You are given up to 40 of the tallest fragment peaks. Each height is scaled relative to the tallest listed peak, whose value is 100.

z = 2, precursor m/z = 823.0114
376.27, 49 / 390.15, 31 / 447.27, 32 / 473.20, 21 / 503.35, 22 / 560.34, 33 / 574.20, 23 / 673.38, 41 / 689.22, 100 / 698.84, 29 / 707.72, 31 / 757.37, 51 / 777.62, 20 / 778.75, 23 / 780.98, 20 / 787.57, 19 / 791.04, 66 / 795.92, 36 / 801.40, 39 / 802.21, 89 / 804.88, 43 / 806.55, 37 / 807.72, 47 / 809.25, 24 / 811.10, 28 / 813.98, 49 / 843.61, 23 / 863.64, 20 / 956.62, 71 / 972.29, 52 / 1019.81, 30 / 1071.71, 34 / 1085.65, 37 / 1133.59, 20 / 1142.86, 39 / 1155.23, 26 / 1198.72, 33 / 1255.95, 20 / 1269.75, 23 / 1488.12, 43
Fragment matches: 376.27: y1 +K[TMT6plex], 447.27: y2 +A, 560.34: y3 +L, 673.38: y4 +L, 843.61: y5 +K[Acetyl], 956.62: y6 +L, 1071.71: y7 +D, 1142.86: y8 +A, 1255.95: y9 +I, 390.15: b1 +[TMT6plex]-C[Carbamidomethyl], 503.35: b2 +I, 574.20: b3 +A, 689.22: b4 +D, 802.21: b5 +L, 972.29: b6 +K[Acetyl], 1085.65: b7 +L, 1198.72: b8 +L, 1269.75: b9 +A, 813.98: parent-H2O++
Peptide matches: {"[TMT6plex]-C[Carbamidomethyl]IADLK[Acetyl]LLAK[TMT6plex]": 0.99}
PTMs: a TMT 6/10/11-plex tag on the N-terminus, carbamidomethylation on C1, acetylation on K6 and a TMT 6/10/11-plex tag on K10 | Molecular formula: C69[13C]8H135N15[15N]2O19S | Intensity explained: 54% | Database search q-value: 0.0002 | Protein: ATP synthase peripheral stalk subunit b, mitochondrial (ATP5PB, P24539) | Species: Homo sapiens | Precursor neutral mass: 1644.008 Da | Residues whose order the peaks leave open: none

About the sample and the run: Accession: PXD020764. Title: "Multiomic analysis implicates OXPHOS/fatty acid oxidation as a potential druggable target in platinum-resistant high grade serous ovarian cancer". Organism: Homo sapiens. Sample details: material: cells; health: high grade serous ovarian cancer; extract: acetyl-lysine peptide enrichment (acetylome); multiplexed conditions: cell line pairs (platinum-sensitive and resistant), carboplatin 8 h, 24 h or vehicle, plus bridge channel. Proteins were cut into peptides with trypsin. The peptide ions were fragmented by CID; the mass spectrometer was Orbitrap Fusion. MS2 resolution: low (0.5 m/z tolerance).